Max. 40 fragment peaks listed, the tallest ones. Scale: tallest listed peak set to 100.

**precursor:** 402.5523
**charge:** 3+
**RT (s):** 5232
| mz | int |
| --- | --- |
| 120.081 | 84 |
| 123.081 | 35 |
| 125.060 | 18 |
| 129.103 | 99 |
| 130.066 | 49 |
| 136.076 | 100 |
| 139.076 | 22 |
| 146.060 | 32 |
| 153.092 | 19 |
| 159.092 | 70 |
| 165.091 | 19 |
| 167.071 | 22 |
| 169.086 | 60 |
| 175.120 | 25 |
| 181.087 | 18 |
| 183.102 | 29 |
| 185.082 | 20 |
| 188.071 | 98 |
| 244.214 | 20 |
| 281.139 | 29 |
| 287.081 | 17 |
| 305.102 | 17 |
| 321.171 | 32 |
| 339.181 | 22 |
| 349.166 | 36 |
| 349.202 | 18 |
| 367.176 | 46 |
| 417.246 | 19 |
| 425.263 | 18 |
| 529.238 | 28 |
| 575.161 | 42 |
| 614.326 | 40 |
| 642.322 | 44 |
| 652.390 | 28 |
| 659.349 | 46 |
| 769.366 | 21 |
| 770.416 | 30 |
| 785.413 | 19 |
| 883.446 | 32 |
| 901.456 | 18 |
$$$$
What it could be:
1. NYYLNIHLR (90%)
Mods: none; Chemical formula: C56H84N16O14; Theoretical neutral mass: 1204.6353 Da; Mass error: -0.2 ppm; Matched intensity: 12%; Bonds covered: 3 of 8; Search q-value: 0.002; From protein: Zinc finger protein 217 (ZNF217, O75362); Location: 483-491; Organism: Homo sapiens; Observed mass: 1204.635 Da; Order not fixed by the main ion series: N1-L4, N5-I6, H7-L8
Marked peaks: y1 = 175.120, y3 = 425.263, y5 = 652.390, immonium Y = 136.076

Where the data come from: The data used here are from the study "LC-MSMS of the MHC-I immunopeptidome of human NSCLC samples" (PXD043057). Material from Homo sapiens was analysed. Recorded for this sample: material: lung tumor tissue; clinical group: non-small cell lung carcinoma; extract: MHC class I immunoprecipitation (W6/32), eluted peptides. Was there a digestion step? No, the peptides were measured without protease treatment. Tandem mass spectra were obtained on orbitrap.